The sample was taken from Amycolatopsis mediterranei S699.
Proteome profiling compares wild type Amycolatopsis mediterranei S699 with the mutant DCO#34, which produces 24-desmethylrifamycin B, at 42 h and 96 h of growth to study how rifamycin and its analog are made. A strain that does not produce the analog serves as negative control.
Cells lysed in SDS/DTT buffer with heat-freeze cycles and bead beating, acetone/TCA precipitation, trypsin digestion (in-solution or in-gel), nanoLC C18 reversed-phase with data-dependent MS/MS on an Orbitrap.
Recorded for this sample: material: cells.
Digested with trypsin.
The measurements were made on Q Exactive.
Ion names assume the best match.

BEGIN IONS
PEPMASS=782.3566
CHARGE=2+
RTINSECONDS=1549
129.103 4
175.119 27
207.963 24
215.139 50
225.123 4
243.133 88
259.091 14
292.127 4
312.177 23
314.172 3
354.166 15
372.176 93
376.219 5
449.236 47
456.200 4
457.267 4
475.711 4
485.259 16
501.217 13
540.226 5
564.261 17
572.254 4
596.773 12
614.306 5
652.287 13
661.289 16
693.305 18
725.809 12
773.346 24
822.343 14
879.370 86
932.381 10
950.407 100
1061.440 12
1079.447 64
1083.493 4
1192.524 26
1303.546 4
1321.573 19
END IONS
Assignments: [(950.407, "y8"), (372.176, "b3"), (243.133, "b2"), (879.370, "y7"), (1079.447, "y9"), (215.139, "a2"), (449.236, "y3"), (175.119, "y1"), (1192.524, "y10"), (773.346, "parent-H2O++"), (312.177, "y2"), (1321.573, "y11"), (693.305, "y5"), (564.261, "y4"), (485.259, "b4"), (661.289, "y11++"), (354.166, "b3-H2O"), (259.091, "int. EE"), (822.343, "y6"), (652.287, "y11-H2O++"), (501.217, "int. EELE"), (725.809, "y12++"), (596.773, "y10++"), (1061.440, "y9-H2O"), (614.306, "b5"), (540.226, "y9++"), (457.267, "a4"), (475.711, "y8++"), (225.123, "b2-H2O"), (314.172, "int. LEA")]
Top hit: LEELEAGEEDHHR
Estimated probability: 0.99
Modified residues: none; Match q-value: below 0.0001; Protein match: histidine kinase (RAM_26850, A0A9R0P062); Residues whose order the peaks leave open: none